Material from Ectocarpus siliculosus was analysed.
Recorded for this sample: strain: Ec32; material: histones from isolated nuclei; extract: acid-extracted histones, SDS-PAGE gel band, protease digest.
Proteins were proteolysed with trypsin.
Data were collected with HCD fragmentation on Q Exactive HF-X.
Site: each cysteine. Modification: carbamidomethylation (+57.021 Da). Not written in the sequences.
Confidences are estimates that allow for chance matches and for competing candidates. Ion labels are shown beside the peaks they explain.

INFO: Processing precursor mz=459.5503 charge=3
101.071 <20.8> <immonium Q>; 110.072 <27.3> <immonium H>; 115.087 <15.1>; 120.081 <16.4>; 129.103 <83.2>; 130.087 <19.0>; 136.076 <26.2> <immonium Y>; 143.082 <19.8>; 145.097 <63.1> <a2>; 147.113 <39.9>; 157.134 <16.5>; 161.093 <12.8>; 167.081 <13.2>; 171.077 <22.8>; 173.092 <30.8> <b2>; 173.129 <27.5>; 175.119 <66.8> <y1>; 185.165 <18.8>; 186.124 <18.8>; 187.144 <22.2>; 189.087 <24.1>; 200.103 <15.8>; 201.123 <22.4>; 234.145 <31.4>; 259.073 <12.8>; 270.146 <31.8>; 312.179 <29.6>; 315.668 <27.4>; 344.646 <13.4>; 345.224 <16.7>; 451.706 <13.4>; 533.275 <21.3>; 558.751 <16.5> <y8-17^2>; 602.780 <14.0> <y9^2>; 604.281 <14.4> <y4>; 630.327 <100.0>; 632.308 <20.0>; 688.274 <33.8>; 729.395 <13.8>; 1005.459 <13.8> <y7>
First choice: TAAQCLQHYER - 0.90
Monoisotopic mass: 1375.6303 Da
Precursor mass error: -0.9 ppm
Matched intensity: 28%
Bonds covered: 4 of 10
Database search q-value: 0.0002
Taxon: Ectocarpus siliculosus